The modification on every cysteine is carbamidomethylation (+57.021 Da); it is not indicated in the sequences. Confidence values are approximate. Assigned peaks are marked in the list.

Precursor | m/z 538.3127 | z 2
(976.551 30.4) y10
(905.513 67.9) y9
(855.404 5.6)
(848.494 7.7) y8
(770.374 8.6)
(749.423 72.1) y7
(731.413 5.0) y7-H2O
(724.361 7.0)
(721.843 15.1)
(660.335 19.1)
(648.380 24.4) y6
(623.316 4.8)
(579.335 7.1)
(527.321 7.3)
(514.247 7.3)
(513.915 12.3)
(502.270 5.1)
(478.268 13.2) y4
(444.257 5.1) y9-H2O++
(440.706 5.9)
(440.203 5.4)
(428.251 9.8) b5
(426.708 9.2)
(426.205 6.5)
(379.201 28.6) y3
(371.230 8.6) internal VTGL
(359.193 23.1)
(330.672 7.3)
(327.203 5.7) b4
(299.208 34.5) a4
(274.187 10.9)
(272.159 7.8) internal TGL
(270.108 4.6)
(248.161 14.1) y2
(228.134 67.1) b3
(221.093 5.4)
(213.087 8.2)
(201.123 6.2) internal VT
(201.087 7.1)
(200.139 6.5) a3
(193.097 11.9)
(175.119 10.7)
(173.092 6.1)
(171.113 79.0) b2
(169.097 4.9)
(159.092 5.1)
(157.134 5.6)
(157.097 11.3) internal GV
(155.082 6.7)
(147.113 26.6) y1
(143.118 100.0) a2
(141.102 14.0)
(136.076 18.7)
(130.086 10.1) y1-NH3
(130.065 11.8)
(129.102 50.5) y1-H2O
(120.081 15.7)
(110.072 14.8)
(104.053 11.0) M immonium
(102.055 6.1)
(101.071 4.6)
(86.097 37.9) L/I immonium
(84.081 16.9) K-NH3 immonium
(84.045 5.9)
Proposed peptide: VAGVTGLVMTK
Posterior probability: 99%
PTMs: none
Chemical formula: C47H86N12O14S
Calculated mass: 1074.6107 Da
Precursor mass error: +0.1 ppm
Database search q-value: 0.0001
Protein: Signal recognition particle receptor FtsY (ftsY, A0A3G8M0T4)
Residues: 288-298
Order not shown by the fragments: G6-L7

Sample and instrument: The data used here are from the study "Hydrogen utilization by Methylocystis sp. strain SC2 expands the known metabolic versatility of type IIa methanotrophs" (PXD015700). This one is from Methylocystis hydrogenophila. Peptides were generated by digestion with trypsin. Measurements were performed with Q Exactive as the instrument.